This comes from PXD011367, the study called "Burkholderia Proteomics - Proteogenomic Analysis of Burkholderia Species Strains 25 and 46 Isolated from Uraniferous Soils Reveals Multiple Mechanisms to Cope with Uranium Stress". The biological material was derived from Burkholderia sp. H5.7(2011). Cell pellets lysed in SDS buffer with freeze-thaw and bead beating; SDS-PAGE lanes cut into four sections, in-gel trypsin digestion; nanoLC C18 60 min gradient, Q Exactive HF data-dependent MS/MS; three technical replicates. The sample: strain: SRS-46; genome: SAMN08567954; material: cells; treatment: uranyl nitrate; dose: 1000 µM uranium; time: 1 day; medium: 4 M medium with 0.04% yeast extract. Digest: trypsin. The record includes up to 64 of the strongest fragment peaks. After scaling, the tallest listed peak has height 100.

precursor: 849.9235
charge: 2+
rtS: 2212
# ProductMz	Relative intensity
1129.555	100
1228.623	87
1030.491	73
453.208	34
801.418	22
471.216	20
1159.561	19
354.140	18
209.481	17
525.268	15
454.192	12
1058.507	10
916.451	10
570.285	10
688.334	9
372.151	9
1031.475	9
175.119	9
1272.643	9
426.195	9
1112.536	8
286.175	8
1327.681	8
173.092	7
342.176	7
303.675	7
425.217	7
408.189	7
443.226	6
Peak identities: 175.119 [y1]; 342.176 [int GANV]; 354.140 [b4-18]; 372.151 [b4]; 443.226 [a5]; 453.208 [b5-18]; 454.192 [b5-17]; 471.216 [b5]; 570.285 [b6]; 688.334 [y7]; 801.418 [y8]; 916.451 [y9]; 1030.491 [y10]; 1112.536 [y11-17]; 1129.555 [y11]; 1228.623 [y12]; 1327.681 [y13]
Peptide call: EGANVVVNDLNGAAAER
Conf.: 99%
Alternatives: none found
Elemental formula: C69H115N23O27 | Monoisotopic mass: 1697.8333 Da | Mass error: -0.5 ppm | Explained intensity: 78% | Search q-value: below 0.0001 | Observed mass: 1697.832 Da